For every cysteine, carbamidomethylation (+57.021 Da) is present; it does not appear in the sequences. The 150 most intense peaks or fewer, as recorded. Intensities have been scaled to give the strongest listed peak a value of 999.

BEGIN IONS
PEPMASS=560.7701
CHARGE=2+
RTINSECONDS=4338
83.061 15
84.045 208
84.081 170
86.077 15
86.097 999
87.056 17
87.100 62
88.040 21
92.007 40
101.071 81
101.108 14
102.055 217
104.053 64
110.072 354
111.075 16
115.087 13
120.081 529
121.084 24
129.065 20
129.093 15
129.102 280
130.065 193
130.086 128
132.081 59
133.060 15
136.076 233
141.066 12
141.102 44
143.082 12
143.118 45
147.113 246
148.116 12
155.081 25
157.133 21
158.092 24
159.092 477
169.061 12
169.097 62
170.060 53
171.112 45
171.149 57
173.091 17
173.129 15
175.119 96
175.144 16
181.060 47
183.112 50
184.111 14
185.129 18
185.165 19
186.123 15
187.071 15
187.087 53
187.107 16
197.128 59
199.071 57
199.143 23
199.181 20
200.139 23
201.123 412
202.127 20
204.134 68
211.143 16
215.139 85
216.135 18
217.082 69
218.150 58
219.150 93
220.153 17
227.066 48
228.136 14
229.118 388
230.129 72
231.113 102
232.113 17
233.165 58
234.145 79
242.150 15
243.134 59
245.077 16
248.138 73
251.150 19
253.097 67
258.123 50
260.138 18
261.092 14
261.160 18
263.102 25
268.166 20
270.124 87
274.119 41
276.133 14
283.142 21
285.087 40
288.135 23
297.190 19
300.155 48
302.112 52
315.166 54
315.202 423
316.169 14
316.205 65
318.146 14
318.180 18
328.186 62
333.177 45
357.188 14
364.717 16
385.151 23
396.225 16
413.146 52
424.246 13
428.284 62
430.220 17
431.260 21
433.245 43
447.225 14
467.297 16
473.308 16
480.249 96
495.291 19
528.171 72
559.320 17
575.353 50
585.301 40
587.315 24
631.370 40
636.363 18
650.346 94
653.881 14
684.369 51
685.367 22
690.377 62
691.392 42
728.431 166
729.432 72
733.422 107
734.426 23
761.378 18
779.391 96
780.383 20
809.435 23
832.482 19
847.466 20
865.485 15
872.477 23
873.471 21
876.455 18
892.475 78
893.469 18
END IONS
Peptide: EDWDFLPAK - 99%
Bonds covered: 7 of 8 | Organism: Phaeocystis antarctica | Stretches of unproven order: E1-D2
Peak identities:
m/z 84.05: imm. E-H2O
m/z 84.08: imm. K-NH3
m/z 86.10: imm. L/I
m/z 87.10: imm. L/I iso1
m/z 88.04: imm. D
m/z 101.11: imm. K
m/z 102.06: a1
m/z 120.08: imm. F
m/z 121.08: imm. F iso1
m/z 129.10: y1-H2O
m/z 130.09: y1-NH3
m/z 141.10: int(PA-CO)
m/z 147.11: y1
m/z 148.12: y1 iso1
m/z 159.09: imm. W
m/z 169.10: int(PA)
m/z 200.14: y2-H2O
m/z 201.12: y2-NH3
m/z 202.13: y2-NH3 iso1
m/z 211.14: int(LP)
m/z 217.08: a2
m/z 218.15: y2
m/z 227.07: b2-H2O
m/z 233.17: int(FL-CO)
m/z 245.08: b2
m/z 261.16: int(FL)
m/z 263.10: int(DF)
m/z 274.12: int(DW-CO)
m/z 297.19: y3-H2O
m/z 302.11: int(DW)
m/z 315.20: y3
m/z 316.21: y3 iso1
m/z 413.15: b3-H2O
m/z 428.28: y4
m/z 430.22: y7-NH3^2+
m/z 528.17: b4-H2O
m/z 575.35: y5
m/z 690.38: y6
m/z 876.46: y7
Further peaks fit a co-eluting peptide: VEIEGLFEGK (2+), giving y2 204.13, b2 229.12, y3 333.18, y6 650.35, y7 779.39, y8 892.48

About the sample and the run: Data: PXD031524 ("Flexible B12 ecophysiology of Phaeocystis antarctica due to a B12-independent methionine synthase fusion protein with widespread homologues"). The biological material was derived from Phaeocystis antarctica. Tryptic digests of culture proteins; trap and C18 reverse-phase nano-LC (140 min gradient) on a Q Exactive Orbitrap, data-dependent top-10 MS2, label-free. Enzymatic digestion was performed using trypsin. Spectrometer: Q Exactive.